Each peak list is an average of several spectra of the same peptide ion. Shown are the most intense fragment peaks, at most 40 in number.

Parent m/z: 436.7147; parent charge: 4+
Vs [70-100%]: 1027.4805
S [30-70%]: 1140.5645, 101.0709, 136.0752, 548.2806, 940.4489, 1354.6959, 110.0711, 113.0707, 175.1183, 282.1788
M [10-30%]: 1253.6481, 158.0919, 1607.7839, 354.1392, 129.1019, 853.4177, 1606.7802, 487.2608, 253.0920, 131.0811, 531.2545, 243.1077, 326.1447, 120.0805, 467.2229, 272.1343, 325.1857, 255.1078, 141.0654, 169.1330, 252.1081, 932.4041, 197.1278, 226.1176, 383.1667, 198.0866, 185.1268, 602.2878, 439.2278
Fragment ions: 175.1183 -> y1; 226.1176 -> y3^2; 548.2806 -> y4; 853.4177 -> y7; 940.4489 -> y8; 1027.4805 -> y9; 1140.5645 -> y10; 1253.6481 -> y11; 1354.6959 -> y12; 158.0919 -> y1-NH3; 531.2545 -> y4-NH3; 198.0866 -> b2-CH4SO; 326.1447 -> b3-CH4SO; 243.1077 -> int. NQ; 101.0709 -> imm. Q; 120.0805 -> imm. F
Suggested sequence: M(ox)NQTLLSSFGTPFER - very strong
Mods: oxidation on M1 | Theoretical neutral mass: 1742.8298 Da | Intensity explained: 53% | Protein: 3,4-dihydroxy-2-butanone 4-phosphate synthase (ribB, P0A7J0) | Position in protein: 1-15

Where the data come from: The sample comes from Escherichia coli. Spectra were acquired by HCD fragmentation.